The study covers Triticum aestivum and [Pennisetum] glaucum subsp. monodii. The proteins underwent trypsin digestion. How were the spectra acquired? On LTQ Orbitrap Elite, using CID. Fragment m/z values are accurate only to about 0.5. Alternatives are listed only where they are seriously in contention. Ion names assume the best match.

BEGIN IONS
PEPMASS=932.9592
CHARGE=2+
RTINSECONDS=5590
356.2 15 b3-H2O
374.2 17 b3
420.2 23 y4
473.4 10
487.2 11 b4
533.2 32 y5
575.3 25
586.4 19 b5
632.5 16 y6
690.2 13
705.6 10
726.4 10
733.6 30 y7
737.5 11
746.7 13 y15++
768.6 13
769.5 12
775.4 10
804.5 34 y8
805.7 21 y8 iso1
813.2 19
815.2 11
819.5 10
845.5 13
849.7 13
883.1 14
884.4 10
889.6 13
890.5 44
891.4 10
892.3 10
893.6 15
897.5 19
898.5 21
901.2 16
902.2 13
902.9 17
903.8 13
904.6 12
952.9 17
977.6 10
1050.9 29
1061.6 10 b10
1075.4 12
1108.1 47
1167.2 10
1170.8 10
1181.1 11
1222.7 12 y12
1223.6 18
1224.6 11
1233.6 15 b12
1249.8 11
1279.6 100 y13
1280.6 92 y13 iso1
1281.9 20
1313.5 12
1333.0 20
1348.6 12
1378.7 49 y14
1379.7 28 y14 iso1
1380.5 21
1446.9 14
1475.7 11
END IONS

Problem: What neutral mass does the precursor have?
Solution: Evaluating 2 × (m/z − 1.00728) gives 1863.904 Da.

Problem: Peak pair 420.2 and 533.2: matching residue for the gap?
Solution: Delta = 113.0; match: leucine or isoleucine (L/I) (residue mass 113.1).

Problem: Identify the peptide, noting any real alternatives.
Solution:
  ELMIVGDGMDATVITGSR (prob. 0.99)

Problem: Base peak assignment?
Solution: The signal at m/z 1279.6 is annotated y13: the last 13 residues (GDGMDATVITGSR), charge 1+.

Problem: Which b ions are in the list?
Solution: b3, b4, b5, b10 and b12.